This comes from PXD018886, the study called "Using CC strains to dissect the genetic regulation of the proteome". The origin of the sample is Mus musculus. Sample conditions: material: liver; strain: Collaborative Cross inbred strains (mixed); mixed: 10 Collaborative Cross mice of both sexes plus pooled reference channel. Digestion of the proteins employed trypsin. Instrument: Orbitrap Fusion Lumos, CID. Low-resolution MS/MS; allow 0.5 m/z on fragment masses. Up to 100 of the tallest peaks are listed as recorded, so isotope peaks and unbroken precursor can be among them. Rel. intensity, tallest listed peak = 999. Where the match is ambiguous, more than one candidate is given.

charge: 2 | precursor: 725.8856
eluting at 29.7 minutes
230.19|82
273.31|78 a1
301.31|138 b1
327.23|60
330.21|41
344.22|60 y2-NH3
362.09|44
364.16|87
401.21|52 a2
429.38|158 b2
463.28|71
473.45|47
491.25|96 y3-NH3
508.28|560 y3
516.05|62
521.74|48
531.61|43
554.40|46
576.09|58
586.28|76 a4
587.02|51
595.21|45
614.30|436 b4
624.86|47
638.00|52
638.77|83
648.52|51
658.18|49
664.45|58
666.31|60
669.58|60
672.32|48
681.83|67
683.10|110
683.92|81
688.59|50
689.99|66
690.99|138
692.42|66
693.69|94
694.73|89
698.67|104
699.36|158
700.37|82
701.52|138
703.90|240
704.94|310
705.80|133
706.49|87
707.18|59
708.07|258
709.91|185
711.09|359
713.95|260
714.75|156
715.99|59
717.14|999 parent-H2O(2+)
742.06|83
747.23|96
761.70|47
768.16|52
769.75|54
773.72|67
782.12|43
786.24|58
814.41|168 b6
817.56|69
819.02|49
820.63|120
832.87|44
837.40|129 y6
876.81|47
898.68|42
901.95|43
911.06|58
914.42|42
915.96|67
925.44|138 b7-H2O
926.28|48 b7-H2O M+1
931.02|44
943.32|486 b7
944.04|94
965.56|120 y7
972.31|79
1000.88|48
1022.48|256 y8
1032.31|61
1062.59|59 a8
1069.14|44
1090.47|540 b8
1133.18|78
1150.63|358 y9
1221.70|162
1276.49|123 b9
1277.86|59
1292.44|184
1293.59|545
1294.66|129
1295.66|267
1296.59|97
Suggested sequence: (tmt)-AQGQLSEFWR
Confidence in the match: very high, 99%
Alternatives: nothing close
Modified residues: a TMT 6/10/11-plex tag on the N-terminus | Elemental formula: C63[13C]4H100N17[15N]O18 | Error: -0.1 ppm | Share of listed intensity explained: 40% | Cleavages seen: 8 of 9 | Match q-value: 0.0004 | Species: Mus musculus